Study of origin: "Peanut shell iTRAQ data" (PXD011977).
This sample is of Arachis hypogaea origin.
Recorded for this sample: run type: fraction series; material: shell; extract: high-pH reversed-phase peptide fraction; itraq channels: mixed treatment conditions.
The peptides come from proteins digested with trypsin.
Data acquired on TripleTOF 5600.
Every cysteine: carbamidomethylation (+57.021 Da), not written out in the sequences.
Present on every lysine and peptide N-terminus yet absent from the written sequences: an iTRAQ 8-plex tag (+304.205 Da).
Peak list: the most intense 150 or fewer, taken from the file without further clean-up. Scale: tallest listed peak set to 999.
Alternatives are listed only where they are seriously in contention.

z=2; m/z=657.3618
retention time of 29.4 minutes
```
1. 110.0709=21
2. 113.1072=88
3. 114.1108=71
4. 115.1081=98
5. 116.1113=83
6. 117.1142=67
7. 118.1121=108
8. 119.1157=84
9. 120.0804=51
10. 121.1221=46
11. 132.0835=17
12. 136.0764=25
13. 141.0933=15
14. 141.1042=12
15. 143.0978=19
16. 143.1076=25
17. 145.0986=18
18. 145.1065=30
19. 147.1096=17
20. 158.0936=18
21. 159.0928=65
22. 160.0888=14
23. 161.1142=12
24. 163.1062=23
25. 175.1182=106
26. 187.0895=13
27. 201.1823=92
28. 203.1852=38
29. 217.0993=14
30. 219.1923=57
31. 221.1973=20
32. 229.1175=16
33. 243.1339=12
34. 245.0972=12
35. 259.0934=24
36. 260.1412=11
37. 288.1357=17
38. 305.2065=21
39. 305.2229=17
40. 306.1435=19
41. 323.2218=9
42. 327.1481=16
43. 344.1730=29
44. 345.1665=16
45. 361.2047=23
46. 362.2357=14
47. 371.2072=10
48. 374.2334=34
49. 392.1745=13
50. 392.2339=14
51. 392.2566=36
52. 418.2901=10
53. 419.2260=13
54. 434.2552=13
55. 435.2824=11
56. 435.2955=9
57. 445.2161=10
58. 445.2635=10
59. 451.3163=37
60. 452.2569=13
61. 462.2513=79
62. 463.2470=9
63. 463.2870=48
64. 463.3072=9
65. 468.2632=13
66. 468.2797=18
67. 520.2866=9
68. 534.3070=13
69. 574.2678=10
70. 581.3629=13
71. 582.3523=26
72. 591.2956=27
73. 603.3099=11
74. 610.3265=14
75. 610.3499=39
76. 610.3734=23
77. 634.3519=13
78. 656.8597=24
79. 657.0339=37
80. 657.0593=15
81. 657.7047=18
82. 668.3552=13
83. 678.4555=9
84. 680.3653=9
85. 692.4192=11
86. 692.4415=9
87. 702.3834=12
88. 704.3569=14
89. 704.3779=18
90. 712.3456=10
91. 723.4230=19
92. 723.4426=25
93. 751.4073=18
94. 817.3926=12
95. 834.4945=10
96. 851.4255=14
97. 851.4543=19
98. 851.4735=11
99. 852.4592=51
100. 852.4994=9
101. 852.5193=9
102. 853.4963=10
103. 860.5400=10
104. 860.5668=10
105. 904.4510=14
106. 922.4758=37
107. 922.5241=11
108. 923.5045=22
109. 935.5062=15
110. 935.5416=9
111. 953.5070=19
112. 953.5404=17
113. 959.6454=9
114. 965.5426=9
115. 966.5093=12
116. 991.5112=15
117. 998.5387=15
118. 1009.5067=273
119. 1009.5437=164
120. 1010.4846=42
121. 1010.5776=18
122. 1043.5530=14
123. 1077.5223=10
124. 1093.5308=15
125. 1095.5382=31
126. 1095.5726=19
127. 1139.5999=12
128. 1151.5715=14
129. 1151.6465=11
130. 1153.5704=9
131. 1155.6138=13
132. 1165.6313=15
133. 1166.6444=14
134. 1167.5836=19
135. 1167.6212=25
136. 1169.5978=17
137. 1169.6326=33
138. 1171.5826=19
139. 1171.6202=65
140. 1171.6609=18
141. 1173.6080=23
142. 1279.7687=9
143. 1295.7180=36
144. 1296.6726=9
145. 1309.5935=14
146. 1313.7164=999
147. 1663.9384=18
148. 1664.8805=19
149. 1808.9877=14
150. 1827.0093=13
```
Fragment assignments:
| m/z | ion |
|---|---|
| 118.1121 | tag reporter |
| 175.1182 | y1 |
| 115.1081 | tag reporter |
| 113.1072 | tag reporter |
| 119.1157 | tag reporter |
| 116.1113 | tag reporter |
| 462.2513 | y3 |
| 114.1108 | tag reporter |
| 117.1142 | tag reporter |
| 159.0928 | imm(W) |
| 463.2870 | b2 |
| 121.1221 | tag reporter |
| 610.3499 | b3 |
| 922.4758 | y7 |
| 392.2566 | b1 |
| 344.1730 | y2-NH3 |
| 591.2956 | y4 |
| 582.3523 | a3 |
| 723.4426 | b4 |
| 361.2047 | y2 |
| 851.4543 | y6 |
| 158.0936 | y1-NH3 |
| 704.3779 | y5 |
| 953.5404 | b6 |
| 935.5062 | b6-H2O |
| 1139.5999 | b7 |
| 574.2678 | y4-NH3 |
| 445.2161 | y3-NH3 |
| 852.4994 | b5 |
| 435.2955 | a2 |
Ranking: {"SAFLETWR": "high"}
PTMs: only the fixed ones | Molecular formula: C54[13C]7H92N15[15N]O16 | Theoretical neutral mass: 1312.7082 Da | Cleavages seen: 7 of 7 | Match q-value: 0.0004 | Neutral mass: 1312.709 Da